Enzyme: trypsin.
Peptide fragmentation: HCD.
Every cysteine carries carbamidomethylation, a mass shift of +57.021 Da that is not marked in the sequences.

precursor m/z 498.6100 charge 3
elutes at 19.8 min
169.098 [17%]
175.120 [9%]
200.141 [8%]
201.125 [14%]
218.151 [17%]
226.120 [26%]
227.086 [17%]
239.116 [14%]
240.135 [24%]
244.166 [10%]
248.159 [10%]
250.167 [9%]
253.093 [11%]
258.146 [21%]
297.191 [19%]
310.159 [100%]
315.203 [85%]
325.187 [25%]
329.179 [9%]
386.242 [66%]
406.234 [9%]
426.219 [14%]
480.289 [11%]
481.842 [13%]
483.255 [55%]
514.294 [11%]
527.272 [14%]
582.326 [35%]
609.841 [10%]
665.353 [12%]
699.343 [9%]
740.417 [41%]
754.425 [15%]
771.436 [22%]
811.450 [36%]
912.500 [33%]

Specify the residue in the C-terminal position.
Lysine, symbol K.

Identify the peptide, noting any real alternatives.
KEPGAVTAK[Biotin]APAK - 0.90

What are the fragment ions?
218.151 -> y2 +AK | 315.203 -> y3 +P | 386.242 -> y4 +A | 740.417 -> y5 +K[Biotin] | 811.450 -> y6 +A | 406.234 -> y6++ | 912.500 -> y7 +T | 258.146 -> b2 +KE | 483.255 -> b5 +PGA | 582.326 -> b6 +V | 200.141 -> y2-H2O | 201.125 -> y2-NH3 | 297.191 -> y3-H2O | 609.841 -> y11-H2O++ | 240.135 -> b2-H2O | 169.098 -> b3-H2O++ | 226.120 -> PGA internal | 325.187 -> PGAV internal | 426.219 -> AK[Biotin] internal

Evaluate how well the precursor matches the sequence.
Since the calculated m/z is 498.6097, the error works out to +0.7 ppm.

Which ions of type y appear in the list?
y2, y3, y4, y5, y6 and y7.

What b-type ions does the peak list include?
b2, b5 and b6.